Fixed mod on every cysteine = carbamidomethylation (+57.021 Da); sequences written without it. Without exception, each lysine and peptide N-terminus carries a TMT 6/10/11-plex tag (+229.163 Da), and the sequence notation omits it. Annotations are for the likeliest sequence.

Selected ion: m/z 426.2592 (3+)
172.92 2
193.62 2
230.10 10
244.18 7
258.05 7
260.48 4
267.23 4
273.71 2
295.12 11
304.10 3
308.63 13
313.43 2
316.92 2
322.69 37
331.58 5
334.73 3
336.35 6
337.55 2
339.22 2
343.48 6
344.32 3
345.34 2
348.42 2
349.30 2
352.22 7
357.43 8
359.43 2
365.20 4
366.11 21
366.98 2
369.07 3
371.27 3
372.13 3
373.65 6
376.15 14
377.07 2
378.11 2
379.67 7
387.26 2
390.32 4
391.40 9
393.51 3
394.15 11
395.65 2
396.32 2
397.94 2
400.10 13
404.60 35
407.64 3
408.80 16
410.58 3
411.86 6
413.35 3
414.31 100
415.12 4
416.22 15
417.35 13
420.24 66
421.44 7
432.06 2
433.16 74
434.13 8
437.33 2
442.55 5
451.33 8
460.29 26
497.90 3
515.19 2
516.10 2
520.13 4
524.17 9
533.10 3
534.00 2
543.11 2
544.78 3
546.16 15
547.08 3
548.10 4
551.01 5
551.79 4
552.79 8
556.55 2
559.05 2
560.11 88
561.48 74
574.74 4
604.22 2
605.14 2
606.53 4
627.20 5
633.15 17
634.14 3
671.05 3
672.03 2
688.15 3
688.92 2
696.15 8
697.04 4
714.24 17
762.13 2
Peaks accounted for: y1 +K (376.15), y2 +G (433.16), y3 +L (546.16), y4 +S (633.15), b3(2+) +REE (322.69), b4(2+) +S (366.11), y2-NH3 (416.22), p-H2O(3+) (420.24), y1 13C (377.07), y2 13C (434.13), y3 13C (547.08), y4 13C (634.14)
Candidates: {"REESLGK": "99%"}
Cleavages seen: 4 of 6; Protein: Ubiquitin carboxyl-terminal hydrolase 24 (Usp24, B1AY13); Protein positions: 143-149; Organism: Mus musculus; Observed mass: 1275.756 Da

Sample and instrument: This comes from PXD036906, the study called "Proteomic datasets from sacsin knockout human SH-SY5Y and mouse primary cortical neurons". The sample material stems from Mus musculus. Digestion: trypsin. These are CID spectra. Low-resolution MS/MS; allow 0.5 m/z on fragment masses.